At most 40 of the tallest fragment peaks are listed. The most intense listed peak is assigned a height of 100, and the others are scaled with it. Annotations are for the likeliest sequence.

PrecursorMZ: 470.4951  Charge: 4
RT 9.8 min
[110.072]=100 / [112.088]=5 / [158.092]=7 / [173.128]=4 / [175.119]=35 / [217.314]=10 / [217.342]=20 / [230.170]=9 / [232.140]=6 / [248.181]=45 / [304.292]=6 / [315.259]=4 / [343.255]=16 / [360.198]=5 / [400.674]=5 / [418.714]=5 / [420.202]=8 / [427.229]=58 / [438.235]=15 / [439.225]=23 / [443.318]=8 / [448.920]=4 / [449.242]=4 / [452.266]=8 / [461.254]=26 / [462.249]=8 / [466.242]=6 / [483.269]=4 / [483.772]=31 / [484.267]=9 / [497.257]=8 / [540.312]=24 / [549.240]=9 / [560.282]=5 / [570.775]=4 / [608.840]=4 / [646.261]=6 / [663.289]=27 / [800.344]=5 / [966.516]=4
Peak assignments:
175.119	y1 +R
420.202	y3 +NM
549.240	y4 +E
663.289	y5 +N
800.344	y6 +H
400.674	y6++
427.229	b5++
966.516	b6 +I
483.772	b6++
540.312	b7++ +I
608.840	b8++ +H
158.092	y1-NH3
646.261	y5-NH3
418.714	b5-NH3++
466.242	parent-NH3++++
110.072	imm H
112.088	imm R-NH3
230.170	intact tag
Possible sequences: {"[TMT6plex]-RTHNDIIHNENMR": "99%"}
Modified residues: a TMT 6/10/11-plex tag on the N-terminus
Formula: C74[13C]4H128N27[15N]O24S
Calculated monoisotopic mass: 1877.9482 Da
Bond coverage: 7 of 12
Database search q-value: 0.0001
Protein: Ezrin (Ezr, P31977)
Taxon: Rattus norvegicus
Neutral mass: 1877.951 Da
Order not fixed by the main ion series: R1-D5, N11-M12

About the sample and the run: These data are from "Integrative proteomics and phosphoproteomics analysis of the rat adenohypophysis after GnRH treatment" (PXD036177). This sample is of Rattus norvegicus origin. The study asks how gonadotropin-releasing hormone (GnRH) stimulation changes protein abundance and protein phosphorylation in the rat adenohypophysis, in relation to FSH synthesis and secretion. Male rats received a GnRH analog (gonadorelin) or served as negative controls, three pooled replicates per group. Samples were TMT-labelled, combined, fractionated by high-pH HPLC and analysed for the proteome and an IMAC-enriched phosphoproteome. Sample conditions: material: adenohypophysis; multiplexed conditions: negative control and GnRH (gonadorelin) treated. Digestion: trypsin. Acquisition: HCD on Q Exactive HF.